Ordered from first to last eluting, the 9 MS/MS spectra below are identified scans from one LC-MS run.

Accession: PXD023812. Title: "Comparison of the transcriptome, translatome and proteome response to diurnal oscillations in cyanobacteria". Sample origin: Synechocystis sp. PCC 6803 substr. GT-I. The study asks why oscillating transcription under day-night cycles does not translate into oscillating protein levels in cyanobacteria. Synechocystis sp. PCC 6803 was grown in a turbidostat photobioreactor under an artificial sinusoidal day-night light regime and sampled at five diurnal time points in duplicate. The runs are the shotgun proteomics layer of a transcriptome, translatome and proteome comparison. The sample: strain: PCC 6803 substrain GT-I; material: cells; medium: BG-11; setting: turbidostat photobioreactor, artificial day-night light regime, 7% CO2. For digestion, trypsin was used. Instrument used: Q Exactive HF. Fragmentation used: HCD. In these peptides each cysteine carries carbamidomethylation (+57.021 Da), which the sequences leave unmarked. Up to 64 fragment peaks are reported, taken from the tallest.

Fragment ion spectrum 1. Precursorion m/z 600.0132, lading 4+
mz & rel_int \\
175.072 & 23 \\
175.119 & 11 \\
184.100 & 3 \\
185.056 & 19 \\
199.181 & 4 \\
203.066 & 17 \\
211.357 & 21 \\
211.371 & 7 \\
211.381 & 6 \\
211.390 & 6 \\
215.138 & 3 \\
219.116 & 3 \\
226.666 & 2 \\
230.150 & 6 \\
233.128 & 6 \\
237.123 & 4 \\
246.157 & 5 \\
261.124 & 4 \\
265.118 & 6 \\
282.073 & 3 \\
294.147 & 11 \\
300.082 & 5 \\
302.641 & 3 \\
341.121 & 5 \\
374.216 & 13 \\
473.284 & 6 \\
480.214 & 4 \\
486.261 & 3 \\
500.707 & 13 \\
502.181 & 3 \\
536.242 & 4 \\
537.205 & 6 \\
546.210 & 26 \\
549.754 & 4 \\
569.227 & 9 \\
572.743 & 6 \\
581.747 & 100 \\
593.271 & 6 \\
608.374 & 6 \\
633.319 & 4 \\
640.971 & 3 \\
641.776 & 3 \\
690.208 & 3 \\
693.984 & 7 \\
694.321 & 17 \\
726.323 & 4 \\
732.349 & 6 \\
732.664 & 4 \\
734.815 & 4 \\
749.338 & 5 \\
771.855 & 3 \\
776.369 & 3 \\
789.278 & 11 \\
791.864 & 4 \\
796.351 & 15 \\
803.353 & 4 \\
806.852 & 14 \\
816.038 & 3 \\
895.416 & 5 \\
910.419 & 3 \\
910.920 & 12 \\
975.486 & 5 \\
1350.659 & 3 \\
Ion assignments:
294.147	y2 +M[Oxidation]K
480.214	y4 +GE
796.351	y8
895.416	y9 +V
734.815	y14^2
803.353	y15^2 +H
910.419	y17^2 +TL
693.984	y19^3 +PY
203.066	b2 +DS
230.150	y2-64
732.349	y8-64
185.056	b2-18
300.082	b3-18
175.072	a2
Call: DSDPYTLHYADHSVGGTTGEM[Oxidation]K (confidence 0.90)
Calculated mass: 2396.0227 Da; Explained intensity: 24%; Bonds covered: 9 of 21; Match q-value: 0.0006; Precursor neutral mass: 2396.024 Da; Order taken from the database: D1-S2, P4-Y5, T6-L7, Y9-S13, G15-T18, G19-E20, M21-K22

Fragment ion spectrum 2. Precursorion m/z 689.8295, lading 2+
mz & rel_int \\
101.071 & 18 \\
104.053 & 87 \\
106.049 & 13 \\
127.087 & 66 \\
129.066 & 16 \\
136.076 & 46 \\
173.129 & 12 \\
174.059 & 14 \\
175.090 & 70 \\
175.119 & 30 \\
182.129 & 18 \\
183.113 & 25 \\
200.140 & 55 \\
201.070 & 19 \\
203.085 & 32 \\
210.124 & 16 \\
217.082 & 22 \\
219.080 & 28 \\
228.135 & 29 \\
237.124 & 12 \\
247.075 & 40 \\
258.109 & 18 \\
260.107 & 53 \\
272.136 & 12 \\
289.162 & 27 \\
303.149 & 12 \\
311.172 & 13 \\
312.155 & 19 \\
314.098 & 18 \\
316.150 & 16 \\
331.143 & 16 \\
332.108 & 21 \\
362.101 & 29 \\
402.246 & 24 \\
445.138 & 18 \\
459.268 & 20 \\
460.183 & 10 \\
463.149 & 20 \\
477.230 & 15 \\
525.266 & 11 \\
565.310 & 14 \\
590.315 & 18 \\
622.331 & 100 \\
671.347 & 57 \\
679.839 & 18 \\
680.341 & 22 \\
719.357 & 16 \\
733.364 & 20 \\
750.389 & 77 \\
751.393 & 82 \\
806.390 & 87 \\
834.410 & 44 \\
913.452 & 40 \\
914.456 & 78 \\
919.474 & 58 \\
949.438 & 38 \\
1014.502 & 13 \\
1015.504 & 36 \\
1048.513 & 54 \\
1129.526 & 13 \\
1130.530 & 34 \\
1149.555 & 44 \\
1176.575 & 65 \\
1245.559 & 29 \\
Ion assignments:
477.230	y4
590.315	y5 +L
719.357	y6 +E
806.390	y7 +S
919.474	y8 +I
1048.513	y9 +E
1176.575	y11 +GA
203.085	b2 +AM
260.107	b3 +G
331.143	b4 +A
460.183	b5 +E
175.090	a2
303.149	a4
258.109	int GAE
104.053	imm M
Call: AMGAEISELNSEK (confidence 0.99)
Calculated mass: 1377.6446 Da; Explained intensity: 29%; Bonds covered: 8 of 12; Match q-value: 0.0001; Precursor neutral mass: 1377.644 Da; Order taken from the database: A1-M2, N10-K13

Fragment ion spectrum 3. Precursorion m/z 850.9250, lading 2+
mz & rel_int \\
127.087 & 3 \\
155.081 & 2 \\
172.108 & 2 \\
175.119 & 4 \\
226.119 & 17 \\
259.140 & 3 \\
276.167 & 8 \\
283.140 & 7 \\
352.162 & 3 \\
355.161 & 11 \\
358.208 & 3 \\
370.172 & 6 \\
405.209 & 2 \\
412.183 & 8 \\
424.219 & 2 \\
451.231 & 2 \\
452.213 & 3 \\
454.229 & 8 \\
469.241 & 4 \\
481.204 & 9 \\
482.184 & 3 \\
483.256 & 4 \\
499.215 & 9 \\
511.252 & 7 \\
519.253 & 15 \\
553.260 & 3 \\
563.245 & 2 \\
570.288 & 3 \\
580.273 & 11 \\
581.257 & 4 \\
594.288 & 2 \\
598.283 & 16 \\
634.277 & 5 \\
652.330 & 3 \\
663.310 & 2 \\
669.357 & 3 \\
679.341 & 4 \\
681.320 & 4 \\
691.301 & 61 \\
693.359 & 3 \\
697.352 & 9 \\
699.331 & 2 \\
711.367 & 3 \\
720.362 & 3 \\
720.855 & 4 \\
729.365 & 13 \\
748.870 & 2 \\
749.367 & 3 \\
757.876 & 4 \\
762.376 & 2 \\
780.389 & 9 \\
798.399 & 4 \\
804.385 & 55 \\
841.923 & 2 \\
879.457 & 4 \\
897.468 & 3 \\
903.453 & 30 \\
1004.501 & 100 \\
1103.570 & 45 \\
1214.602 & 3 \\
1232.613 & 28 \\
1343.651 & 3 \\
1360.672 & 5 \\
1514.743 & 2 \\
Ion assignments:
175.119	y1 +R
276.167	y2 +T
405.209	y3 +E
519.253	y4 +N
634.277	y5 +D
691.301	y6 +G
804.385	y7 +I
903.453	y8 +V
1004.501	y9 +T
1103.570	y10 +V
1232.613	y11 +E
1360.672	y12 +Q
729.365	y13^2 +P
1514.743	y14 +G
757.876	y14^2
469.241	b5
598.283	b6 +E
697.352	b7 +V
798.399	b8 +T
897.468	b9 +V
259.140	y2-17
1214.602	y11-18
1343.651	y12-17
720.362	y13-18^2
720.855	y13-17^2
748.870	y14-18^2
749.367	y14-17^2
226.119	b3-18
451.231	b5-18
452.213	b5-17
580.273	b6-18
581.257	b6-17
679.341	b7-18
780.389	b8-18
879.457	b9-18
570.288	a6
669.357	a7
841.923	parent-18^2
127.087	int GP-28
155.081	int GP
283.140	int GPQ
355.161	int PQE
370.172	int SGPQ
412.183	int GPQE
454.229	int PQEV
Call: VSGPQEVTVIGDNETR (confidence 0.99)
Calculated mass: 1699.8377 Da; Explained intensity: 89%; Bonds covered: 14 of 15; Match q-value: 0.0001; Precursor neutral mass: 1699.835 Da; Order taken from the database: V1-S2

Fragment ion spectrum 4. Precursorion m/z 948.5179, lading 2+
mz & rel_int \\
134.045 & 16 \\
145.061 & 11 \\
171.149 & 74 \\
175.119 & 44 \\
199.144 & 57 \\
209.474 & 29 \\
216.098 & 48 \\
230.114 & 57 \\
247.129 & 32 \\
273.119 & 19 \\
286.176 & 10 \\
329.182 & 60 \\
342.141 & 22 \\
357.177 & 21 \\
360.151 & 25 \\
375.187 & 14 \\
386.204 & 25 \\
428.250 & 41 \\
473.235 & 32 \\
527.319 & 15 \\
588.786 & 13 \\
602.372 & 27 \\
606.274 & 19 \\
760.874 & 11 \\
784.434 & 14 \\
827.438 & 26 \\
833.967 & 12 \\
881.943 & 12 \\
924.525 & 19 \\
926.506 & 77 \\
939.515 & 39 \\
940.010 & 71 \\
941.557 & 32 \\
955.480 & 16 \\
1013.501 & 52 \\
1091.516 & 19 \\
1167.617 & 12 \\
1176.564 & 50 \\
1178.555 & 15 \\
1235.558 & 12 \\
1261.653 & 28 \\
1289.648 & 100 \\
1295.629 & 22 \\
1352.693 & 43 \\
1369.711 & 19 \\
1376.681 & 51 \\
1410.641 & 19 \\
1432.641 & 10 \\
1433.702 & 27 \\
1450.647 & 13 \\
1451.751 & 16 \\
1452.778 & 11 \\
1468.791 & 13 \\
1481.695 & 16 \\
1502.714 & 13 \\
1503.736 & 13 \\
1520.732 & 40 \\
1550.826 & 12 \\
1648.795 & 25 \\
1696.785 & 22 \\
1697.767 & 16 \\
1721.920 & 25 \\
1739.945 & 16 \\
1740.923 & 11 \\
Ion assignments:
175.119	y1 +R
602.372	y5
941.557	y8 +PIE
1369.711	y12
1468.791	y13 +V
784.434	y14^2 +V
833.967	y15^2 +V
230.114	b2 +TQ
329.182	b3 +V
428.250	b4 +V
527.319	b5 +V
955.480	b9
1721.920	b16
924.525	y8-17
1167.617	y10-17
1352.693	y12-17
1451.751	y13-17
1550.826	y14-17
939.515	parent-18^2
940.010	parent-17^2
Call: TQVVVGQNEPIESALRR (confidence 0.90)
Calculated mass: 1895.0225 Da; Explained intensity: 33%; Bonds covered: 7 of 16; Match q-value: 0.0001; Precursor neutral mass: 1895.021 Da; Order taken from the database: T1-Q2, G6-E9, P10-E12, S13-R16

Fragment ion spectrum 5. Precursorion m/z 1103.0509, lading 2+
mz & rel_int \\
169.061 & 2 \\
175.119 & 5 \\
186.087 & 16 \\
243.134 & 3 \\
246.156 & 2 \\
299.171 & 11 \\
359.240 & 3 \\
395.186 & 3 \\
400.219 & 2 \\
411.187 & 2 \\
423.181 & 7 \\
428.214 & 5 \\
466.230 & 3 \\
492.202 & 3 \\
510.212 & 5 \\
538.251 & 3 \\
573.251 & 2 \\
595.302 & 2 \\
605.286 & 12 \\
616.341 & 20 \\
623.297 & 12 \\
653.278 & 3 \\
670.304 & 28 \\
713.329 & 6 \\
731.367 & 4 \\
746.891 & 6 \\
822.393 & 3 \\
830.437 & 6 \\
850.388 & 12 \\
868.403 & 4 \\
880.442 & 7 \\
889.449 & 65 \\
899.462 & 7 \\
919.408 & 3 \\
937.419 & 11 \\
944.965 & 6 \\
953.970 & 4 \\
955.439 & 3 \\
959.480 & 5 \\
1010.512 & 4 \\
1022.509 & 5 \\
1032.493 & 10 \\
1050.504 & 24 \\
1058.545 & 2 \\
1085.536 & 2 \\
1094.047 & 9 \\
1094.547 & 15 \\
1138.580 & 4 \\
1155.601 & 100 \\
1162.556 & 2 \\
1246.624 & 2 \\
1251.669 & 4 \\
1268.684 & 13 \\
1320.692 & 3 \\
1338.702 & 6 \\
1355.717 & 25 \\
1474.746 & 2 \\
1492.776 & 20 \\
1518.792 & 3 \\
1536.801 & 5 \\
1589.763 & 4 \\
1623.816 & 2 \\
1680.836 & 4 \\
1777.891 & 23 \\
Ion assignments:
175.119	y1 +R
246.156	y2 +A
359.240	y3 +I
616.341	y5 +QE
731.367	y6 +D
830.437	y7 +V
959.480	y8 +E
1058.545	y9 +V
1155.601	y10 +P
1268.684	y11 +I
1355.717	y12 +S
1492.776	y13 +H
746.891	y13^2
1623.816	y14 +M
1680.836	y15 +G
1777.891	y16 +P
889.449	y16^2
953.970	y17^2 +E
1010.512	y18^2 +L
186.087	b2 +GQ
299.171	b3 +L
428.214	b4 +E
713.329	b7 +PGM
850.388	b8 +H
937.419	b9 +S
1050.504	b10 +I
1246.624	b12 +PV
1474.746	b14 +EV
1589.763	b15 +D
1138.580	y10-17
1338.702	y12-17
880.442	y16-18^2
944.965	y17-18^2
169.061	b2-17
411.187	b4-17
919.408	b9-18
1032.493	b10-18
400.219	a4
822.393	a8
1022.509	a10
1094.047	parent-18^2
1094.547	parent-17^2
243.134	int LE
423.181	int PGMH
510.212	int PGMHS
623.297	int PGMHSI
Call: GQLEPGMHSIPVEVDQEIAR (confidence 0.99)
Calculated mass: 2204.0896 Da; Explained intensity: 85%; Bonds covered: 17 of 19; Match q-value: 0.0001; Precursor neutral mass: 2204.087 Da; Order taken from the database: G1-Q2, Q16-E17

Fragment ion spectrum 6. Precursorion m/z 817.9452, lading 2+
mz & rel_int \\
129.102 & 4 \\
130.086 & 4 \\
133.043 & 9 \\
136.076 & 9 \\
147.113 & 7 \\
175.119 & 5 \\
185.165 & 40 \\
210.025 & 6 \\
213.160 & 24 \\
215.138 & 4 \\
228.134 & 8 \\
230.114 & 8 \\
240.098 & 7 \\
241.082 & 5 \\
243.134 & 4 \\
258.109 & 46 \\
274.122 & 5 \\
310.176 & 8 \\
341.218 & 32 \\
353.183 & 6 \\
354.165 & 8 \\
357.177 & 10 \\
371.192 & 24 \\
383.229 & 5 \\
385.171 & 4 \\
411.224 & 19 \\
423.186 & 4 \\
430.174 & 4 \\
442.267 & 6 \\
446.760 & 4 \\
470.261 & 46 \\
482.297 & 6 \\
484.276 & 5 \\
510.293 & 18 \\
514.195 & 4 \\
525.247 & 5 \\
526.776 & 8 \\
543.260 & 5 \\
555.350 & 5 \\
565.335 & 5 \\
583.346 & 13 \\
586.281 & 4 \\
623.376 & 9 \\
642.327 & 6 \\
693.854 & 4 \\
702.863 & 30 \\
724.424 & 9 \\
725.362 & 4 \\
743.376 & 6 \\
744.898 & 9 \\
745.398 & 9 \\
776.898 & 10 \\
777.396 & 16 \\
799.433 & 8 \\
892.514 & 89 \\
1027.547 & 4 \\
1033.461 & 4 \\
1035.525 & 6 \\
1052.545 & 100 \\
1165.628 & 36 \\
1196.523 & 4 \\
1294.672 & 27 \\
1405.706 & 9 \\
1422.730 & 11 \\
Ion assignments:
147.113	y1 +K
310.176	y2 +Y
411.224	y3 +T
510.293	y4 +V
623.376	y5 +I
724.424	y6 +T
892.514	y8 +PA
446.760	y8^2
1052.545	y9 +C
526.776	y9^2
1165.628	y10 +I
1294.672	y11 +E
1422.730	y12 +Q
213.160	b2 +LV
341.218	b3 +Q
470.261	b4 +E
583.346	b5 +I
743.376	b6 +C
129.102	y1-18
130.086	y1-17
1035.525	y9-17
1405.706	y12-17
702.863	y12-18^2
565.335	b5-18
725.362	b6-18
185.165	a2
442.267	a4
555.350	a5
215.138	int TI
228.134	int VQ
230.114	int QE-28
240.098	int QE-18
243.134	int EI
258.109	int QE
274.122	int IC
353.183	int QEI-18
357.177	int VQE
371.192	int QEI
383.229	int PATI
430.174	int CPAT
482.297	int PATIV
133.043	imm C(cam)
136.076	imm Y
Call: LVQEICPATIVTYK (confidence 0.99)
Calculated mass: 1633.8749 Da; Explained intensity: 85%; Bonds covered: 11 of 13; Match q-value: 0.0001; Precursor neutral mass: 1633.876 Da; Order taken from the database: L1-V2, P7-A8

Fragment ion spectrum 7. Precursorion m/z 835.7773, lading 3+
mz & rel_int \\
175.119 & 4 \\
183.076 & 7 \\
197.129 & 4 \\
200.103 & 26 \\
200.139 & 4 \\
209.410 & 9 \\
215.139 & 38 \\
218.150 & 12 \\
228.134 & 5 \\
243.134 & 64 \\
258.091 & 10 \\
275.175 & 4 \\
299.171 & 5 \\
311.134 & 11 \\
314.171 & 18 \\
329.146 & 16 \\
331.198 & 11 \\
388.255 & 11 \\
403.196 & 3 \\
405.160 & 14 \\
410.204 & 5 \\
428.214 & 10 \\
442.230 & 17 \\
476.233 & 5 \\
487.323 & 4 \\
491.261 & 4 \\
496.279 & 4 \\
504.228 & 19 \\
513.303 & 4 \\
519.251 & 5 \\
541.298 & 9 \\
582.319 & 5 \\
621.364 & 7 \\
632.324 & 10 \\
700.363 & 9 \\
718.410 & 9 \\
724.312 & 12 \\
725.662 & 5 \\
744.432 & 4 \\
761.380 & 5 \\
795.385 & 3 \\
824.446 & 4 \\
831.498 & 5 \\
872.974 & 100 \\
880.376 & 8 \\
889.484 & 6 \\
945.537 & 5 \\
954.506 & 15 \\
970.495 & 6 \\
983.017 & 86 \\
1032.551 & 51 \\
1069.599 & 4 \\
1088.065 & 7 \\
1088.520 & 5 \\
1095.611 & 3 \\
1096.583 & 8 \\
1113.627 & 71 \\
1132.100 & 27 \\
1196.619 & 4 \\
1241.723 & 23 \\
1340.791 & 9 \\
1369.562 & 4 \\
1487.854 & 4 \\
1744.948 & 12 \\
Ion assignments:
218.150	y2 +AK
388.255	y4 +GI
487.323	y5 +V
331.198	y7^2 +SS
718.410	y8 +G
831.498	y9 +L
945.537	y10 +N
1113.627	y12 +PA
1241.723	y13 +K
621.364	y13^2
1340.791	y14 +V
1487.854	y15 +F
744.432	y15^2
824.446	y16^2 +C
1744.948	y17 +P
872.974	y17^2
954.506	y18^2 +Y
983.017	y19^2 +G
1032.551	y20^2 +V
1096.583	y21^2 +Q
1132.100	y22^2 +A
1196.619	y23^2 +E
243.134	b2 +IE
314.171	b3 +A
442.230	b4 +Q
541.298	b5 +V
761.380	b7 +GY
200.139	y2-18
1095.611	y12-18
215.139	a2
513.303	a5
200.103	int AQ
228.134	int QV
258.091	int PC
299.171	int AQV
311.134	int EAQ-18
329.146	int EAQ
405.160	int PCF
428.214	int EAQV
504.228	int PCFV
632.324	int PCFVK
Call: IEAQVGYPCFVKPANLGSSVGIAK (confidence 0.99)
Calculated mass: 2504.3097 Da; Explained intensity: 86%; Bonds covered: 19 of 23; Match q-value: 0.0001; Precursor neutral mass: 2504.310 Da; Order taken from the database: P13-A14, G21-I22, A23-K24

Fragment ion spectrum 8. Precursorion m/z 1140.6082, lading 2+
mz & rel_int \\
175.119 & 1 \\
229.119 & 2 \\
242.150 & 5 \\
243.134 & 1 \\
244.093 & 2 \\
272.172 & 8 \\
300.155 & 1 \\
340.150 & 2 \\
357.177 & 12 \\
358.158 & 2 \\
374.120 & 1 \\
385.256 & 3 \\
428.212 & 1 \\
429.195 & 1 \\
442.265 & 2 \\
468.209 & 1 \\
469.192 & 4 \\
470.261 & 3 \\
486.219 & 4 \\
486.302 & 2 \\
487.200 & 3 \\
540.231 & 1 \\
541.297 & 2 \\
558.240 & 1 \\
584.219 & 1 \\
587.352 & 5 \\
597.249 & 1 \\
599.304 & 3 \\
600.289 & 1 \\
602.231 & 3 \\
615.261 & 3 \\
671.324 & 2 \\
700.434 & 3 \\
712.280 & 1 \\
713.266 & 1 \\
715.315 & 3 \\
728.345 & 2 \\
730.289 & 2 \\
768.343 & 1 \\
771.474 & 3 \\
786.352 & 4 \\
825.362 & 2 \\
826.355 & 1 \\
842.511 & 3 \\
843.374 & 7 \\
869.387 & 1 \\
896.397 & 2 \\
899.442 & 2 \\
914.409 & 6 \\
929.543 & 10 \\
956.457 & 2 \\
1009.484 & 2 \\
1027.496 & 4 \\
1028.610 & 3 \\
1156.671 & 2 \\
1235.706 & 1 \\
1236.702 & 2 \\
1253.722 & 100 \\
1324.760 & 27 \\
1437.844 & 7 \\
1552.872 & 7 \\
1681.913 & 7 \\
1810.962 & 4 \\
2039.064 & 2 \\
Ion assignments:
175.119	y1 +R
272.172	y2 +P
385.256	y3 +L
486.302	y4 +T
587.352	y5 +T
700.434	y6 +L
771.474	y7 +A
842.511	y8 +A
929.543	y9 +S
1028.610	y10 +V
1156.671	y11 +Q
1253.722	y12 +P
1324.760	y13 +A
1437.844	y14 +L
1552.872	y15 +D
1681.913	y16 +E
1810.962	y17 +E
2039.064	y19 +DL
242.150	b2 +IQ
357.177	b3 +D
470.261	b4 +L
599.304	b5 +E
728.345	b6 +E
843.374	b7 +D
956.457	b8 +L
1027.496	b9 +A
1235.706	y12-18
1236.702	y12-17
340.150	b3-17
825.362	b7-18
826.355	b7-17
1009.484	b9-18
442.265	a4
229.119	int DL
243.134	int LE
244.093	int QD
300.155	int DLA
358.158	int DLE
374.120	int EED
429.195	int EDLA
486.219	int QDLE
487.200	int DLEE
Call: IQDLEEDLAPQVSAALTTLPR (confidence 0.99)
Calculated mass: 2279.2009 Da; Explained intensity: 85%; Bonds covered: 19 of 20; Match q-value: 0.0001; Precursor neutral mass: 2279.202 Da; Order taken from the database: I1-Q2

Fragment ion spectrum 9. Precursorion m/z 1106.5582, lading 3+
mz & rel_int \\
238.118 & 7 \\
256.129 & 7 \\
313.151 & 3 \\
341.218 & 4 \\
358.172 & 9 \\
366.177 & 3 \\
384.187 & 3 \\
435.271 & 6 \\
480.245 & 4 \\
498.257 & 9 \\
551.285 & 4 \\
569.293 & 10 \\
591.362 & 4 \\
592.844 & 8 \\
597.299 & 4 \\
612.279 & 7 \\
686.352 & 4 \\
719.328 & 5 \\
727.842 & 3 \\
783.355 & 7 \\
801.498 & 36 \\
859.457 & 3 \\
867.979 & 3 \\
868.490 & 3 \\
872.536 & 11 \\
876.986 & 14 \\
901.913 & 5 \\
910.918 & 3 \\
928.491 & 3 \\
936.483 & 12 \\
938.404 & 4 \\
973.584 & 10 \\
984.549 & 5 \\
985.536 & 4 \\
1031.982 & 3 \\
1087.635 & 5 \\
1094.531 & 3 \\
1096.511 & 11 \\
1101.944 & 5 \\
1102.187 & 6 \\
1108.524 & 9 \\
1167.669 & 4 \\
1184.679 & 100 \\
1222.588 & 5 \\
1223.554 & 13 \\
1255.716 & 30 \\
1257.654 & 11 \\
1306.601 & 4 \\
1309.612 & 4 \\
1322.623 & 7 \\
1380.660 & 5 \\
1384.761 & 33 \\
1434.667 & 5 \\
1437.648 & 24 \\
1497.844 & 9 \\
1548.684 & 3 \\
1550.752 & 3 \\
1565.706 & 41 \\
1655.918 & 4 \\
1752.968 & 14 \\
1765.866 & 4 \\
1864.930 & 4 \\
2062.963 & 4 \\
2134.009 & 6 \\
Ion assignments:
435.271	y3 +FLR
591.362	y5 +GV
801.498	y7 +PL
872.536	y8 +A
973.584	y9 +T
1087.635	y10 +N
1184.679	y11 +P
592.844	y11^2
1255.716	y12 +A
1384.761	y13 +E
1497.844	y14 +I
1655.918	y16 +GT
1752.968	y17 +P
876.986	y17^2
1108.524	b9
1223.554	b10 +D
612.279	b10^2
1322.623	b11 +V
1437.648	b12 +D
719.328	b12^2
1565.706	b13 +Q
783.355	b13^2
910.918	b16^2 +PGT
2062.963	b18 +IE
1031.982	b18^2
2134.009	b19 +A
867.979	y17-18^2
1548.684	b13-17
901.913	b16-18^2
238.118	int PGT-18
256.129	int PGT
313.151	int PNT
384.187	int QPGT
498.257	int PGTIE
569.293	int PGTIEA
Call: MPDFRQYGIDVDQPGTIEAPNTAPLGVFLR (confidence 0.99)
Calculated mass: 3316.6550 Da; Explained intensity: 76%; Bonds covered: 16 of 29; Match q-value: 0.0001; Precursor neutral mass: 3316.653 Da; Order taken from the database: M1-I9, G15-T16, P24-L25, G26-V27, F28-R30